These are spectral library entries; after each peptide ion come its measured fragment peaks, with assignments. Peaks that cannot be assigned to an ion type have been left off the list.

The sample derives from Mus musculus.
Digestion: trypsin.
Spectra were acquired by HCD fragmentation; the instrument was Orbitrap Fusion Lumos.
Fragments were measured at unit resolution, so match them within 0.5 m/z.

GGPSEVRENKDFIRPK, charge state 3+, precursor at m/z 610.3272
129.12; 6% = y(1)-H2O
147.15; 2% = y(1)
244.17; 7% = y(2)
281.02; 7% = b(4)-H2O
452.48; 3% = y(7)^2
561.99; 12% = b(15)^3
572.61; 100% = y(14)^3
585.51; 13% = b(11)^2
591.50; 23% = y(15)^3
604.52; 44% = precursor-H2O^3
660.43; 10% = y(5)
701.55; 19% = y(11)^2
766.00; 14% = y(12)^2
775.50; 9% = y(6)
793.56; 8% = b(14)^2
809.59; 28% = y(13)^2
812.36; 4% = b(8)
858.03; 12% = y(14)^2
926.42; 2% = b(9)
1054.66; 1% = b(10)
Posterior probability: 0.99

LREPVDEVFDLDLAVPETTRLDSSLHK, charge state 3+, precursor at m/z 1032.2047
130.04; 15% = y(1)-NH3
147.07; 14% = y(1)
270.16; 11% = b(2)
284.17; 18% = y(2)
399.24; 10% = b(3)
468.31; 12% = a(4)
470.14; 11% = b(8)^2
571.26; 16% = y(5)
579.31; 16% = y(10)^2
692.50; 22% = y(12)^2 or b(6)-H2O
710.39; 22% = b(6)
715.13; 43% = b(12)^2
834.39; 26% = y(15)^2 or y(22)^3
1026.51; 100% = precursor-H2O^3
1128.45; 22% = y(20)^2
1262.65; 35% = b(22)^2
1297.42; 30% = b(23)-H2O^2
1305.87; 48% = b(23)^2
1348.58; 19% = y(24)^2
1383.86; 31% = y(12)
1406.58; 20% = b(25)^2
1413.54; 18% = y(25)^2
1428.78; 14% = b(12)
1613.00; 3% = b(14)
1712.01; 5% = b(15)
Posterior probability: 0.99

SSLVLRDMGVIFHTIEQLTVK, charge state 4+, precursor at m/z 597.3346
129.15; 32% = y(1)-H2O
147.05; 71% = y(1) or a(2)
175.04; 31% = b(2)
246.23; 9% = y(2)
270.13; 24% = b(3)-H2O
288.09; 10% = b(3)
387.40; 8% = b(4)
535.10; 39% = y(9)^2
588.48; 15% = y(5)
667.68; 95% = y(17)^3
700.49; 100% = y(18)^3 or y(6)-NH3
738.09; 44% = y(19)^3
830.57; 15% = y(7)
831.56; 7% = y(7)+i
884.49; 4% = b(8)-H2O
931.70; 21% = y(8)
932.68; 10% = y(8)+i
1068.77; 10% = y(9)
1069.61; 4% = y(9)+i
1328.97; 3% = y(11)
Posterior probability: 0.99

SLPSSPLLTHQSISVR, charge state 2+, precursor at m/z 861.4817
173.08; 17% = a(2)
175.13; 12% = y(1)
361.22; 13% = y(3)
561.33; 9% = y(5)
625.80; 38% = y(11)^2
669.47; 17% = y(12)^2
689.55; 9% = y(6)
752.39; 16% = y(14)-H2O^2
761.42; 100% = y(14)^2
826.45; 14% = y(7)
927.66; 18% = y(8)
1040.70; 7% = y(9)
1041.72; 5% = y(9)+i
1250.75; 27% = y(11)
1251.82; 9% = y(11)+i
1344.64; 4% = b(13)-NH3
1424.82; 4% = y(13)
Posterior probability: 0.99